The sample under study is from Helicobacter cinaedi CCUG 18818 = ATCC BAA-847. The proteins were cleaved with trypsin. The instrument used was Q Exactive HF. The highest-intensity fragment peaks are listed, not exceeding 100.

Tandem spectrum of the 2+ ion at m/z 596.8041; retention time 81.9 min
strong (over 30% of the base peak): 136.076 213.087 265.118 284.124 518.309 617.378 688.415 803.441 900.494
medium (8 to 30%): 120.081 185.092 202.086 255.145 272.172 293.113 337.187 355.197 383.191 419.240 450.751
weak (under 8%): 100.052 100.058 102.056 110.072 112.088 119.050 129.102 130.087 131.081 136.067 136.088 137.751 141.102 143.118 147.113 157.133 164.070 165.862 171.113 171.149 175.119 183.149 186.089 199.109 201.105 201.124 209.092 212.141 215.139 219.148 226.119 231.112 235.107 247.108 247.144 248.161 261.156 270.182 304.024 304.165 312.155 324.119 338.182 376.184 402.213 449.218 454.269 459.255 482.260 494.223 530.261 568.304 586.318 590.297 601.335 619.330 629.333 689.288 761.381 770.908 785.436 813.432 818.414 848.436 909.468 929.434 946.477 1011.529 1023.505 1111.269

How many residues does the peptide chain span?
A total of 10 residues.

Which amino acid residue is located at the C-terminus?
Arginine, written R.

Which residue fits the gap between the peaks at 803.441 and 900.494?
Gap of 97.053 observed, consistent with residue mass 97.053 for proline (P).

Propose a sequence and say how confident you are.
YEPDAVVFPR
Reliability: near certain

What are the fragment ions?
y1 175.119, y2 272.172, y3 419.240, y4 518.309, y5 617.378, y6 688.415, y7 803.441, y8 900.494, y8++ 450.751, b2 293.113, y2-NH3 255.145, y3-NH3 402.213, y7-H2O 785.436, y9-H2O 1011.529, a2 265.118, internal AV-CO 143.118, internal AV 171.113, internal PD-CO 185.092, internal PD 213.087, internal VF-CO 219.148, internal VF 247.144, internal AVV 270.182, internal PDA 284.124, internal PDAV 383.191, internal PDAVV 482.260, internal PDAVVF 629.333, Imm-E 102.056, Imm-R-NH3 112.088, Imm-F 120.081, Imm-Y 136.076

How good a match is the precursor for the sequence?
The mass error is +1.0 ppm, as the calculated m/z is 596.8035.